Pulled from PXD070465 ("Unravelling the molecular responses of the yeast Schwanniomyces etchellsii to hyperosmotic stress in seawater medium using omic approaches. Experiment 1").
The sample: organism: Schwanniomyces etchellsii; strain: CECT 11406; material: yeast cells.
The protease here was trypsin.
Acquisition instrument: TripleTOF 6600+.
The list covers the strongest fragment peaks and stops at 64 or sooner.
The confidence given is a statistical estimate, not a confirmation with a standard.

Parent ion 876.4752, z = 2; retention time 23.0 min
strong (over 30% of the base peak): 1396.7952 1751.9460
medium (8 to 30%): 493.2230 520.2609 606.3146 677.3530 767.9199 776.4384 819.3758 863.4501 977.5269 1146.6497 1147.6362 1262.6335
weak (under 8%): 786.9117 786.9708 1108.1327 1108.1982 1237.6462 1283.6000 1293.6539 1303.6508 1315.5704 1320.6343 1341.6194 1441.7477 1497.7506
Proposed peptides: {"AFHHLAVIAAALESSSK": "90%"}
Modified residues: none
Calculated mass: 1750.9366 Da
Share of listed intensity explained: 60%
Bond coverage: 5 of 16
Precursor neutral mass: 1750.936 Da
Identified fragments: 493.2230 (b4), 606.3146 (b5), 677.3530 (b6), 863.4501 (y9), 1146.6497 (y12), 1396.7952 (y14), 1751.9460 (precursor)